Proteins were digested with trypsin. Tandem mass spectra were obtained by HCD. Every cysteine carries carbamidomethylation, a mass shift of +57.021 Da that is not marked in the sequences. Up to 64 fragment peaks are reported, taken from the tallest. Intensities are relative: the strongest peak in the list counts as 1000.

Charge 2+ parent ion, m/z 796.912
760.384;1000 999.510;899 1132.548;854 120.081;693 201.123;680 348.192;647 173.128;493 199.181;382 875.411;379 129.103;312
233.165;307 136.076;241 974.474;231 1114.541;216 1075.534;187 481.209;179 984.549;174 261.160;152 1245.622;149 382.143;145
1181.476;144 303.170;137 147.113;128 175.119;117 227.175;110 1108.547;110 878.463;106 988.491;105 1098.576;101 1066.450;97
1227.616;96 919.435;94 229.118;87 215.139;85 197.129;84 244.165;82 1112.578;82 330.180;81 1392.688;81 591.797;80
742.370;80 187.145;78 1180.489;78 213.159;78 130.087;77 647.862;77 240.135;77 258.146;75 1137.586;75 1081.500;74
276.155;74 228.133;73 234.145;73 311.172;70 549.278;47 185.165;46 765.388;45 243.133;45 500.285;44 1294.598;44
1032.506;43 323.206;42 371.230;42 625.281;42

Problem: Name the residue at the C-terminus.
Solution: The residue is lysine (K).

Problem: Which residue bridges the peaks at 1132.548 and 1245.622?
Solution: Measured gap 113.074 versus residue mass 113.084: a match to leucine or isoleucine (L/I).

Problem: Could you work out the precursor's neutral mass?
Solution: 1591.809 Da, i.e. (m/z − 1.00728) × 2.

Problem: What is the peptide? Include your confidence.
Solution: SIFLGTVDPNSDLSK (almost certain, 99%)

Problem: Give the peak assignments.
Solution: 147.113 y1 +K; 234.145 y2 +S; 760.384 y7; 875.411 y8 +D; 974.474 y9 +V; 1075.534 y10 +T; 1132.548 y11 +G; 1245.622 y12 +L; 1392.688 y13 +F; 201.123 b2 +SI; 348.192 b3 +F; 129.103 y1-H2O; 130.087 y1-NH3; 742.370 y7-H2O; 1227.616 y12-H2O; 330.180 b3-H2O; 500.285 b5-H2O; 1114.541 b11-NH3; 173.128 a2; 229.118 internal DL; 233.165 internal IF-CO; 240.135 internal GTV-H2O; 258.146 internal GTV; 261.160 internal IF; 371.230 internal LGTV; 120.081 imm. F

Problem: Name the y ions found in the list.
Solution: y1, y2, y7, y8, y9, y10, y11, y12 and y13.